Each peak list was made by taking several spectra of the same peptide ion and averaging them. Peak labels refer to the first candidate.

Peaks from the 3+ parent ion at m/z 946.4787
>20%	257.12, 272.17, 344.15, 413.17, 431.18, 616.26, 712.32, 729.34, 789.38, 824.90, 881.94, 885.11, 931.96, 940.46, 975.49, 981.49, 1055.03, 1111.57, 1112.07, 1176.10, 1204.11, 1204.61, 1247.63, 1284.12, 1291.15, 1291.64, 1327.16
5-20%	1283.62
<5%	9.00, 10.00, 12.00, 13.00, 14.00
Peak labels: 272.17 -> y2 +PR, 789.38 -> y14²⁺, 824.90 -> y15²⁺ +A, 931.96 -> y17²⁺ +TI, 981.49 -> y18²⁺ +V, 1055.03 -> y19²⁺ +F, 1111.57 -> y20²⁺ +I, 1204.11 -> y22²⁺ +GQ, 1247.63 -> y23²⁺ +S, 1291.15 -> y24²⁺ +S, 257.12 -> b3 +ANA, 344.15 -> b4 +S, 431.18 -> b5 +S, 616.26 -> b7 +GQ, 729.34 -> b8 +I, 975.49 -> b10 +FV, 1283.62 -> b25²⁺, 413.17 -> b5-H2O, 712.32 -> b8-NH3, 940.46 -> precursor-H2O³⁺, 1112.07 -> y20²⁺ 13C, 1204.61 -> y22²⁺ 13C, 1284.12 -> b25²⁺ 13C, 1291.64 -> y24²⁺ 13C
Top candidate: ANASSGQIFVTIAPDHFGPILAENDPR (confidence 0.90)
PTMs: none | Share of listed intensity explained: 90% | Bond coverage: 10 of 26 | Order taken from the database: A1-A3, G6-Q7, T11-I12, P14-D25, P26-R27

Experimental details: The sample was prepared from Zea mays. Fragmented using CID.